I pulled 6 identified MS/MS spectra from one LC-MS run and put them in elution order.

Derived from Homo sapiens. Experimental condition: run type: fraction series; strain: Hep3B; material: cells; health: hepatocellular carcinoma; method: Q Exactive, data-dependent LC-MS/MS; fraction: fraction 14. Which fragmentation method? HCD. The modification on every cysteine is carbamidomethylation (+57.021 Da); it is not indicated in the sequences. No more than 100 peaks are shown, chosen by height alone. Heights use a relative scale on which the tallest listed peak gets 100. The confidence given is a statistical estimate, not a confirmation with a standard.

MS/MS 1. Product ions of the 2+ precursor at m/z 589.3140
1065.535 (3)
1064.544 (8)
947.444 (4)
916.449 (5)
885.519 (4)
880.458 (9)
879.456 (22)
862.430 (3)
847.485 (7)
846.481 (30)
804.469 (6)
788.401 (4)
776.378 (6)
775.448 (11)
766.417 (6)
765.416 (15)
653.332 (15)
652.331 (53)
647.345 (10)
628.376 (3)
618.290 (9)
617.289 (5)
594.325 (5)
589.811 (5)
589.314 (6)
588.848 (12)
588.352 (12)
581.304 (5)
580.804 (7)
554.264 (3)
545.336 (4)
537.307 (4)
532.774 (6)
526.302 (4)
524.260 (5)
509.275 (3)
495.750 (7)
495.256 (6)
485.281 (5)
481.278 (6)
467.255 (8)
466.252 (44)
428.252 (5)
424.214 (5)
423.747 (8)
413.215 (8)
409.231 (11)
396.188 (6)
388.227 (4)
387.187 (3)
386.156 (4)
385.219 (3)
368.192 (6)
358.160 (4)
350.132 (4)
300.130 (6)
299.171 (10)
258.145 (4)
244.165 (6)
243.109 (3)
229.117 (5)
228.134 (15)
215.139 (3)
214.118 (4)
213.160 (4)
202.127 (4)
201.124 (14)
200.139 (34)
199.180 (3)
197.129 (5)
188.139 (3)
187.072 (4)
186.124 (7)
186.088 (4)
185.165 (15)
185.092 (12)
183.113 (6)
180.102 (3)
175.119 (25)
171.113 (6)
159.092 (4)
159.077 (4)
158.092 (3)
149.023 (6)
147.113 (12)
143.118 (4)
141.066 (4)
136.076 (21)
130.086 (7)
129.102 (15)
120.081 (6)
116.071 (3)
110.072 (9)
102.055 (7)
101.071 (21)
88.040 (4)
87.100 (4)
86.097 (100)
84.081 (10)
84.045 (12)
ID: LGQNLWGPHR [almost certain, 99%]
Assigned peaks: 84.05 [Q-NH3 immonium], 86.10 [L/I immonium], 87.10 [L/I immonium isotope], 101.07 [Q immonium], 110.07 [H immonium], 143.12 [a2], 158.09 [y1-NH3], 159.09 [W immonium], 171.11 [b2], 175.12 [y1], 186.09 [GQ internal], 200.14 [NL-CO internal], 228.13 [NL internal], 243.11 [QN internal], 299.17 [b3], 300.13 [GQN internal], 385.22 [a4], 396.19 [b4-NH3], 409.23 [y3], 413.22 [b4], 466.25 [y4], 467.26 [y4 isotope], 495.75 [y8-NH3^2], 509.28 [b5-NH3], 524.26 [y9-NH3^2], 526.30 [b5], 532.77 [y9^2], 580.80 [precursor-NH3^2], 581.30 [precursor-NH3^2 isotope], 589.31 [precursor^2], 589.81 [precursor^2 isotope], 652.33 [y5], 653.33 [y5 isotope], 765.42 [y6], 766.42 [y6 isotope], 862.43 [y7-NH3], 879.46 [y7], 880.46 [y7 isotope], 1064.54 [y9]

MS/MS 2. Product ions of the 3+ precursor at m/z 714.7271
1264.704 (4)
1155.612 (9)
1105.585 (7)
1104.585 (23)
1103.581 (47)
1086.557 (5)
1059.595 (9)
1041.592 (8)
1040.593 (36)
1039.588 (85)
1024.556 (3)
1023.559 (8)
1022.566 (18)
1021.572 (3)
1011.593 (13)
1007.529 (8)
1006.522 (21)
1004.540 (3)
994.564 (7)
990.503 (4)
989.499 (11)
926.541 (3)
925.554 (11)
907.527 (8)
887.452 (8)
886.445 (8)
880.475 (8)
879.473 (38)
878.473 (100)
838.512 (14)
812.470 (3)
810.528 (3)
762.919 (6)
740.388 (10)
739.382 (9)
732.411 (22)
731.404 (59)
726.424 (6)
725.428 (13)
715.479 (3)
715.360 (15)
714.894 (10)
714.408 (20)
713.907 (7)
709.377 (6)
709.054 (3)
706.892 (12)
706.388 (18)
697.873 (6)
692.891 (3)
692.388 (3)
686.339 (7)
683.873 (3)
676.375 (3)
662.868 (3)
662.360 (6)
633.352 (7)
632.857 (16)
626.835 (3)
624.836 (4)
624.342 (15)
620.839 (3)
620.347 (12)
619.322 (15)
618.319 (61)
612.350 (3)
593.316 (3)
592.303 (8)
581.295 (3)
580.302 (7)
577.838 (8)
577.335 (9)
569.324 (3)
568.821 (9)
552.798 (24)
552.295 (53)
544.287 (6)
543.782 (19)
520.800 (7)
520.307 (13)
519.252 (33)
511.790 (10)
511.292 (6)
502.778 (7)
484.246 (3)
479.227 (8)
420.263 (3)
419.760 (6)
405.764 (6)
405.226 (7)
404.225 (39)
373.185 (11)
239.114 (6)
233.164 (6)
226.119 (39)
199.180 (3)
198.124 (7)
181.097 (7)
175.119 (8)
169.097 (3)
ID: KRPTELLSNPQFIVDGATR [almost certain, 99%]
Assigned peaks: 175.12 [y1], 198.12 [PQ-CO internal], 226.12 [PQ internal], 373.19 [PQF internal], 404.23 [y4], 405.23 [y4 isotope], 419.76 [b7^2], 420.26 [b7^2 isotope], 511.29 [b9-H2O^2], 511.79 [b9-NH3^2], 519.25 [y5], 543.78 [y10-NH3^2], 544.29 [y10-NH3^2 isotope], 552.30 [y10^2], 552.80 [y10^2 isotope], 568.82 [b10^2], 569.32 [b10^2 isotope], 612.35 [b5], 618.32 [y6], 619.32 [y6 isotope], 624.34 [b11-NH3^2], 632.86 [b11^2], 697.87 [b12-NH3^2], 706.39 [b12^2], 706.89 [b12^2 isotope], 709.05 [precursor-NH3^3], 709.38 [y13^2], 725.43 [b6], 731.40 [y7], 732.41 [y7 isotope], 762.92 [b13^2], 812.47 [b14^2], 838.51 [b7], 878.47 [y8], 879.47 [y8 isotope], 880.48 [y8 2nd isotope], 907.53 [b8-H2O], 925.55 [b8], 989.50 [y9-NH3], 990.50 [y9-NH3 isotope], 1006.52 [y9], 1007.53 [y9 isotope], 1011.59 [a9], 1021.57 [b9-H2O], 1022.57 [b9-NH3], 1039.59 [b9], 1040.59 [b9 isotope], 1041.59 [b9 2nd isotope], 1086.56 [y10-NH3], 1103.58 [y10], 1104.59 [y10 isotope], 1105.59 [y10 2nd isotope], 1264.70 [b11]

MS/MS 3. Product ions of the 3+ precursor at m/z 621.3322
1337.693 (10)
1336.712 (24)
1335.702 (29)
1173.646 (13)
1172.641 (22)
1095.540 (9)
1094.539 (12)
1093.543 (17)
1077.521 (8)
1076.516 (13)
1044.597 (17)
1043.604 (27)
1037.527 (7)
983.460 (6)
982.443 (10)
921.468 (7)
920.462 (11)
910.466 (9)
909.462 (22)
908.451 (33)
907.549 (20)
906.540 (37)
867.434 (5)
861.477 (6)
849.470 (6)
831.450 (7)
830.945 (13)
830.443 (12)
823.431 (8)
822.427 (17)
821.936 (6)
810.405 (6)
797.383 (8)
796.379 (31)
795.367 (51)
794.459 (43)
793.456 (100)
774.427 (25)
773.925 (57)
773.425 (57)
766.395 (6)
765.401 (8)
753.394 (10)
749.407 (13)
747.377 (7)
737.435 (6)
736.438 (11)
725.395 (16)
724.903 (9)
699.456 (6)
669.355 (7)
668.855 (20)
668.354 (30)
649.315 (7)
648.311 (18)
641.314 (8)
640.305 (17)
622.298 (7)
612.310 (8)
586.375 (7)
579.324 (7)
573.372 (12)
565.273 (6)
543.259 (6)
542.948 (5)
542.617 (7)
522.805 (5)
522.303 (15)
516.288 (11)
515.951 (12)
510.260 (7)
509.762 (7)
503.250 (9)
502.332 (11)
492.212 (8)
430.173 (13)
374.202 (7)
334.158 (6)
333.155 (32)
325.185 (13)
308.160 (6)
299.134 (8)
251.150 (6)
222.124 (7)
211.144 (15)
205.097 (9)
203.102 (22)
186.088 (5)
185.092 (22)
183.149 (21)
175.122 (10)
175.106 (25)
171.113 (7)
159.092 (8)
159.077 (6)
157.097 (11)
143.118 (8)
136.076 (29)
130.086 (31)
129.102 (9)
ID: TTNPIYEHIGYATLLR [almost certain, 99%]
Assigned peaks: 136.08 [Y immonium], 143.12 [IG-CO internal], 171.11 [IG internal], 175.11 [a2], 175.12 [y1], 183.15 [PI-CO internal], 185.09 [b2-H2O], 203.10 [b2], 211.14 [PI internal], 251.15 [HI internal], 299.13 [b3-H2O], 325.19 [NPI internal], 430.17 [YEH internal], 502.33 [y4], 503.25 [PIYE internal], 510.26 [b5-NH3], 515.95 [y13^3], 516.29 [y13^3 isotope], 522.30 [y9^2], 522.81 [y9^2 isotope], 543.26 [IYEH internal], 573.37 [y5], 640.31 [PIYEH internal], 641.31 [PIYEH internal isotope], 668.35 [y11^2], 668.86 [y11^2 isotope], 669.36 [y11^2 2nd isotope], 724.90 [y12^2], 736.44 [y6], 737.44 [y6 isotope], 753.39 [PIYEHI internal], 773.43 [y13^2], 773.93 [y13^2 isotope], 774.43 [y13^2 2nd isotope], 793.46 [y7], 794.46 [y7 isotope], 821.94 [y14-NH3^2], 830.44 [y14^2], 830.95 [y14^2 isotope], 831.45 [y14^2 2nd isotope], 906.54 [y8], 907.55 [y8 isotope], 1043.60 [y9], 1172.64 [y10], 1173.65 [y10 isotope], 1335.70 [y11], 1336.71 [y11 isotope]

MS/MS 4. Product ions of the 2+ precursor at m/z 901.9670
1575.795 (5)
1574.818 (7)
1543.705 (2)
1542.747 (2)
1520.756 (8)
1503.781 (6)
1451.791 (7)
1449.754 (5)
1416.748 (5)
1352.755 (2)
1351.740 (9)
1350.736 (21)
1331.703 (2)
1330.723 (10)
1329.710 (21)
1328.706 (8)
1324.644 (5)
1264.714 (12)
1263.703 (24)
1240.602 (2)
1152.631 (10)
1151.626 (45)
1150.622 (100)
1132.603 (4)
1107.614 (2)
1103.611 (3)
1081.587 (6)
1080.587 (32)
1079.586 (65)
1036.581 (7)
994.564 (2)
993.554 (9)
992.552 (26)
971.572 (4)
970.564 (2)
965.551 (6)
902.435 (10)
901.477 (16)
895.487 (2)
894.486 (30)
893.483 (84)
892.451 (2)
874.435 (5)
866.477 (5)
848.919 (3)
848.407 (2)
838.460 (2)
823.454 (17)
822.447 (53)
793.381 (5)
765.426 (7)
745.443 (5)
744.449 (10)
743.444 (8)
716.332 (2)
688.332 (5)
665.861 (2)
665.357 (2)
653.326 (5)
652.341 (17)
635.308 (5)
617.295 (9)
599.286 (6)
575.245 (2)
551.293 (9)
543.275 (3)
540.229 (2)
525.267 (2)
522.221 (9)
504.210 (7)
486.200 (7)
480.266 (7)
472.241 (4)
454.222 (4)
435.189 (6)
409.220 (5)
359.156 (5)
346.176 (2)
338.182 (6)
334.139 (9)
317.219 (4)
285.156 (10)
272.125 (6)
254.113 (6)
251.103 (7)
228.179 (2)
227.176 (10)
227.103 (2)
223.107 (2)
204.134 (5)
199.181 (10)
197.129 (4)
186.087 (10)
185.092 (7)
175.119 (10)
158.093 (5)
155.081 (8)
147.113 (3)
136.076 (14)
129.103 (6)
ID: YSTTSIASVAGLTAAAYR [almost certain, 99%]
Assigned peaks: 136.08 [Y immonium], 158.09 [y1-NH3], 175.12 [y1], 223.11 [a2], 251.10 [b2], 334.14 [b3-H2O], 338.18 [y2], 409.22 [y3], 435.19 [b4-H2O], 522.22 [b5-H2O], 540.23 [b5], 551.29 [y5], 635.31 [b6-H2O], 652.34 [y6], 765.43 [y7], 793.38 [b8-H2O], 822.45 [y8], 823.45 [y8 isotope], 893.48 [y9], 894.49 [y9 isotope], 895.49 [y9 2nd isotope], 992.55 [y10], 993.55 [y10 isotope], 994.56 [y10 2nd isotope], 1079.59 [y11], 1080.59 [y11 isotope], 1081.59 [y11 2nd isotope], 1132.60 [y12-H2O], 1150.62 [y12], 1151.63 [y12 isotope], 1152.63 [y12 2nd isotope], 1263.70 [y13], 1264.71 [y13 isotope], 1350.74 [y14], 1351.74 [y14 isotope], 1352.76 [y14 2nd isotope], 1451.79 [y15]

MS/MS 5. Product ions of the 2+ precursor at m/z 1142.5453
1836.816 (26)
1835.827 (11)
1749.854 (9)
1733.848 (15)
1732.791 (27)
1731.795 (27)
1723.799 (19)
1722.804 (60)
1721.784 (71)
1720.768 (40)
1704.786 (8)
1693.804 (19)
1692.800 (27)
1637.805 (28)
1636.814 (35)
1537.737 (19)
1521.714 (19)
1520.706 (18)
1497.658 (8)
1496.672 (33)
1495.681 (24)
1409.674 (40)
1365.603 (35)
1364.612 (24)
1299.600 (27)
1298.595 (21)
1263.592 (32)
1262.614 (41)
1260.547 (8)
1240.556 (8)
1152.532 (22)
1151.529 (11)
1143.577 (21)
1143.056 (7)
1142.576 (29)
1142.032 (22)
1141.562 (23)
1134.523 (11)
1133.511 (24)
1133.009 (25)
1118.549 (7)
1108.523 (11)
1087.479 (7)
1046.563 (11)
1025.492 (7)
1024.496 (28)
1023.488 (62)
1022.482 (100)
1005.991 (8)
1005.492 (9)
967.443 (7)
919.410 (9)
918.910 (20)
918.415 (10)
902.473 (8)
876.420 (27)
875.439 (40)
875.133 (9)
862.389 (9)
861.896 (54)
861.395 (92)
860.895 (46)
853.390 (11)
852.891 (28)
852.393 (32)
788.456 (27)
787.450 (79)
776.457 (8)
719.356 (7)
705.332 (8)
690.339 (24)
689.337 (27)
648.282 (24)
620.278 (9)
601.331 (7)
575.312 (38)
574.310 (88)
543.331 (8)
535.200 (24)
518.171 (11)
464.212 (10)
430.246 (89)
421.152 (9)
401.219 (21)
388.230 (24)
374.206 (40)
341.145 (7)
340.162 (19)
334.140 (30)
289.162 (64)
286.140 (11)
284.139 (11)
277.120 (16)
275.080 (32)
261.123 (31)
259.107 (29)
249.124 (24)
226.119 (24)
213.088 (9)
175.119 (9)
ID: NCPYIVQFGSTDDPFLPWK [almost certain, 99%]
Assigned peaks: 275.08 [b2], 374.21 [PYI internal], 421.15 [CPY internal], 430.25 [y3], 518.17 [b4-NH3], 535.20 [b4], 543.33 [y4], 601.33 [PYIVQ internal], 648.28 [b5], 705.33 [y12^2], 787.45 [y6], 788.46 [y6 isotope], 875.44 [y15^2], 902.47 [y7], 1005.49 [y17^2], 1005.99 [y17^2 isotope], 1022.48 [b8], 1023.49 [b8 isotope], 1024.50 [b8 2nd isotope], 1025.49 [b8 3rd isotope], 1118.55 [y9], 1262.61 [y11], 1364.61 [b12-H2O], 1365.60 [b12-NH3], 1409.67 [y12], 1520.71 [y13-NH3], 1521.71 [y13-NH3 isotope], 1537.74 [y13], 1636.81 [y14], 1637.81 [y14 isotope], 1749.85 [y15], 1836.82 [b16-H2O]

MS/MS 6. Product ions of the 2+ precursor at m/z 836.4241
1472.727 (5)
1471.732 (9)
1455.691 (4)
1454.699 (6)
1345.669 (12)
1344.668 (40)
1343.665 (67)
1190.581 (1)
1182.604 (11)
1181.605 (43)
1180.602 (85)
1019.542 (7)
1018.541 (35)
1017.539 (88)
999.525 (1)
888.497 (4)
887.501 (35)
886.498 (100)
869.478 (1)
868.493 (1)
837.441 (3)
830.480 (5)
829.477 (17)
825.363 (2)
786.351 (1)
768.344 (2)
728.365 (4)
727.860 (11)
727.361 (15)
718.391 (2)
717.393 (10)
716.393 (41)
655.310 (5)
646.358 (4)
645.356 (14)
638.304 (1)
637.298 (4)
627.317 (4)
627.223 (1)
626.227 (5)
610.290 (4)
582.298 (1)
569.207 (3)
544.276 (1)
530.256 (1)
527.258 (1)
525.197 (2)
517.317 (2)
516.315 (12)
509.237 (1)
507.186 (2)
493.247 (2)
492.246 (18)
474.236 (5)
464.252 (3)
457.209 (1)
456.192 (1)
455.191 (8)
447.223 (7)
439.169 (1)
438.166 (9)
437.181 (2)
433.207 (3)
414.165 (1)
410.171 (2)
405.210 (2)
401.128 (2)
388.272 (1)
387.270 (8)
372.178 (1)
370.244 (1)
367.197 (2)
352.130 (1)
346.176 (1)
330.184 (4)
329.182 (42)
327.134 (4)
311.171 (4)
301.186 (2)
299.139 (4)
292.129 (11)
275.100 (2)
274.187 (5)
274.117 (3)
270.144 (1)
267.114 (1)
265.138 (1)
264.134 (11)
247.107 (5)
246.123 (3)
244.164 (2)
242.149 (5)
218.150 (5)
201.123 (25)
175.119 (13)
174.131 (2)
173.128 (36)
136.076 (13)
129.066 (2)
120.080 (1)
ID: SLQYYMGLAEELVR [almost certain, 99%]
Assigned peaks: 136.08 [Y immonium], 173.13 [a2], 174.13 [a2 isotope], 175.12 [y1], 201.12 [b2], 242.15 [LQ internal], 264.13 [QY-CO internal], 265.14 [QY-CO internal isotope], 274.19 [y2], 292.13 [QY internal], 299.14 [YY-CO internal], 301.19 [a3], 311.17 [b3-H2O], 327.13 [YY internal], 329.18 [b3], 330.18 [b3 isotope], 352.13 [YMG internal], 370.24 [y3-NH3], 372.18 [EEL internal], 387.27 [y3], 388.27 [y3 isotope], 405.21 [LQY internal], 455.19 [QYY internal], 456.19 [QYY internal isotope], 464.25 [a4], 474.24 [b4-H2O], 492.25 [b4], 493.25 [b4 isotope], 516.32 [y4], 517.32 [y4 isotope], 627.32 [a5], 637.30 [b5-H2O], 638.30 [b5-H2O isotope], 645.36 [y5], 646.36 [y5 isotope], 655.31 [b5], 716.39 [y6], 717.39 [y6 isotope], 718.39 [y6 2nd isotope], 727.36 [y12-H2O^2], 727.86 [y12-H2O^2 isotope], 728.37 [y12-H2O^2 2nd isotope], 768.34 [b6-H2O], 786.35 [b6], 825.36 [b7-H2O], 829.48 [y7], 830.48 [y7 isotope], 868.49 [y8-H2O], 869.48 [y8-NH3], 886.50 [y8], 887.50 [y8 isotope], 888.50 [y8 2nd isotope], 999.53 [y9-H2O], 1017.54 [y9], 1018.54 [y9 isotope], 1019.54 [y9 2nd isotope], 1180.60 [y10], 1181.61 [y10 isotope], 1182.60 [y10 2nd isotope], 1343.67 [y11], 1344.67 [y11 isotope], 1345.67 [y11 2nd isotope], 1454.70 [y12-NH3], 1455.69 [y12-NH3 isotope], 1471.73 [y12], 1472.73 [y12 isotope]